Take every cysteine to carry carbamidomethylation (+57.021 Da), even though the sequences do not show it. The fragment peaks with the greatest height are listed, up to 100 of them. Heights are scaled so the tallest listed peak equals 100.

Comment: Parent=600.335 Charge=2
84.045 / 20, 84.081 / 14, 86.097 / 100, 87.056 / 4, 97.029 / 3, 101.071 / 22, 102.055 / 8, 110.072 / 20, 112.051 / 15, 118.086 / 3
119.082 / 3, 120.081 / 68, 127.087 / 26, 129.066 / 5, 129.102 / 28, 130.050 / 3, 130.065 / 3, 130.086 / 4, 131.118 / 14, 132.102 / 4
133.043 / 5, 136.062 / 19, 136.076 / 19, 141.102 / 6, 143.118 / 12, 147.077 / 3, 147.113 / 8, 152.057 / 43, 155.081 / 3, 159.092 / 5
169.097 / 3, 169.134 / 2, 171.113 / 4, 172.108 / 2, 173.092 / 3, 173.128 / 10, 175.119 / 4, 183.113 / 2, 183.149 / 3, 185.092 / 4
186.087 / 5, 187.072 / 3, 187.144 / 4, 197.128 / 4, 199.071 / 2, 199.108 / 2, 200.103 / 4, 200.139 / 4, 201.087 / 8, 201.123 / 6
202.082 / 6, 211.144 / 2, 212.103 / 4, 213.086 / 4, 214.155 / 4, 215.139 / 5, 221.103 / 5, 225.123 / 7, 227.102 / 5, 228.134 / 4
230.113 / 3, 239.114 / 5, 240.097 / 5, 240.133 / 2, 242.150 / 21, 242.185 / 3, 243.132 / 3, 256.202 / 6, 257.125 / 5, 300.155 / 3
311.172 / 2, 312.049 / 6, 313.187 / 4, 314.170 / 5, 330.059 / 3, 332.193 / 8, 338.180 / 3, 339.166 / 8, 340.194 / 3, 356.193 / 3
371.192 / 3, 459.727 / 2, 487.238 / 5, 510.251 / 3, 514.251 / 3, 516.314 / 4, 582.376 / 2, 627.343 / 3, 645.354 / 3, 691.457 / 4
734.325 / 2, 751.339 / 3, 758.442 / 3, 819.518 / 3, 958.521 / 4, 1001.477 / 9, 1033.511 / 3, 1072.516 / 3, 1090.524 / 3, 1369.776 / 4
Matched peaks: 84.045 E-H2O immonium | 84.081 K-NH3 immonium | 86.097 L/I immonium | 101.071 Q immonium | 102.055 E immonium | 129.102 y1-H2O | 130.086 y1-NH3 | 147.113 y1 | 214.155 a2 | 225.123 b2-NH3 | 242.150 b2 | 300.155 internal EAV | 313.187 b3 | 314.170 internal AEL | 371.192 internal EAVA | 516.314 y5 | 627.343 y6-H2O | 645.354 y6 | 758.442 y7 | 958.521 y9
Top hit: LQAELEAVAQK
Confidence: high
Modified residues: none
Backbone bonds with an ion: 6 of 10
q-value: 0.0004
Taxon: Mus musculus
Observed mass: 1198.655 Da

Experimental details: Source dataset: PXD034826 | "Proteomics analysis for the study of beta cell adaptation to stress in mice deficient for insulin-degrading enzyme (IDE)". organism=Mus musculus. The study asks how deficiency of insulin-degrading enzyme (IDE) affects protein homeostasis and the unfolded protein response in pancreatic beta cells. Islets from three IDE knockout and three wild-type non-obese diabetic (NOD) mice were compared by label-free proteomics, each sample injected three times. Sample conditions: strain: NOD; material: pancreatic islets. Peptides were produced with trypsin as the protease. These spectra were measured on timsTOF. Fragments with a clear isotope pattern were recalculated as singly charged ions.